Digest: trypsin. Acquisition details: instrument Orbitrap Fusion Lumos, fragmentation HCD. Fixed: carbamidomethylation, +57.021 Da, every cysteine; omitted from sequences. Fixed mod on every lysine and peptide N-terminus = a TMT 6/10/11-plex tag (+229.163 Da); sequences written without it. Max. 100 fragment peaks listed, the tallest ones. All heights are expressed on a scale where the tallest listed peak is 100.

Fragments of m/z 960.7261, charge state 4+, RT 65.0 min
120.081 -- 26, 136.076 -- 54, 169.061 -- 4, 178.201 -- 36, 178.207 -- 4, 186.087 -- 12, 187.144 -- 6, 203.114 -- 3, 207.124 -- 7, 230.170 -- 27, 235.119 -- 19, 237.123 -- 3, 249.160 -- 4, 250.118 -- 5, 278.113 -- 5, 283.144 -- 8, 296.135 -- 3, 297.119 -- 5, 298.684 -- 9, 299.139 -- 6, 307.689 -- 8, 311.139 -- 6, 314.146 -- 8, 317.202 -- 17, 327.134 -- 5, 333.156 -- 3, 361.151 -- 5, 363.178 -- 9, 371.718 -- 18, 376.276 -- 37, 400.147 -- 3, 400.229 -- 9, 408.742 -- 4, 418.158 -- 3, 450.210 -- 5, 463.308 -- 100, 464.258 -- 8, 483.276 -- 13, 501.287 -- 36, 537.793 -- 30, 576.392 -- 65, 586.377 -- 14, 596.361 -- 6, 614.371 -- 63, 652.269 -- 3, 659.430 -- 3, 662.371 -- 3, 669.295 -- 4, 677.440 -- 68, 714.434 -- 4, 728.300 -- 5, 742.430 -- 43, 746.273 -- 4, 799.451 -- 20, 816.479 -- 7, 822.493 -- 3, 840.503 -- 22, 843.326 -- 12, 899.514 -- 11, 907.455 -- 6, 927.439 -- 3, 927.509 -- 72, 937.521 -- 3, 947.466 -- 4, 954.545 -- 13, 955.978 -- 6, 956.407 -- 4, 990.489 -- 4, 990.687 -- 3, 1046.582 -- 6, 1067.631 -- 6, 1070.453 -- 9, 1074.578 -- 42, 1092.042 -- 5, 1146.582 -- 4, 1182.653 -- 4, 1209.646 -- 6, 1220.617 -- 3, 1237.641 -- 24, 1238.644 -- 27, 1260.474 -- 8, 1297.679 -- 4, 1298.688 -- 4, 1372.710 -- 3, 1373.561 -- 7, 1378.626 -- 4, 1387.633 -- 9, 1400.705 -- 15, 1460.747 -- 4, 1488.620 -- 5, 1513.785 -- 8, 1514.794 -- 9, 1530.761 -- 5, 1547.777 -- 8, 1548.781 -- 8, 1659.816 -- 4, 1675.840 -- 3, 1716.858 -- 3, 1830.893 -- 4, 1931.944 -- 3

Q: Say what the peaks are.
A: Imm-F = 120.08; Imm-Y = 136.08; int QG = 186.09; int PH-CO = 207.12; whole tag = 230.17; int PH = 235.12; int NY-CO = 250.12; int NY = 278.11; int FY-CO = 283.14; int YY-CO = 299.14; int FY = 311.14; int QGQ = 314.15; b1 = 317.20; int YY = 327.13; int GQF = 333.16; int PHQ = 363.18; y1 = 376.28; int SDNT = 418.16; int NTPH = 450.21; y2 = 463.31; b3-H2O = 483.28; b3 = 501.29; y3 = 576.39; a4 = 586.38; b4-H2O = 596.36; b4 = 614.37; y4-H2O = 659.43; y4 = 677.44; a5 = 714.43; int PHQSYD = 728.30; b5 = 742.43; b6 = 799.45; y5-H2O = 822.49; y5 = 840.50; a7 = 899.51; b7 = 927.51; y6-NH3 = 937.52; y6 = 954.55; a8 = 1046.58; y7 = 1067.63; b8 = 1074.58; y8 = 1182.65; a9 = 1209.65; b9 = 1237.64; b9 isotope = 1238.64; y9 = 1297.68; y9 isotope = 1298.69; a10 = 1372.71; b22-NH3++ = 1378.63; b10 = 1400.71; y10 = 1460.75; b11 = 1513.79; b11 isotope = 1514.79; y11-NH3 = 1530.76; y11 = 1547.78; y11 isotope = 1548.78; y12 = 1675.84

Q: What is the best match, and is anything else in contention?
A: SPSIQGQFYYISDNTPHQSYDDLNYTLSK (confidence 99%)

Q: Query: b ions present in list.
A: b1, b3, b4, b5, b6, b7, b8, b9, b10 and b11.

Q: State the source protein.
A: NADPH-dependent 3-keto-steroid reductase Hsd3b5 (Hsd3b5, Q61694), residues 246 to 274.

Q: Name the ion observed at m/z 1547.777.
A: m/z 1547.777 is due to y11, that is, the last 11 residues (SYDDLNYTLSK), charge 1+.

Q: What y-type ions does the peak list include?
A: y1, y2, y3, y4, y5, y6, y7, y8, y9, y10, y11 and y12.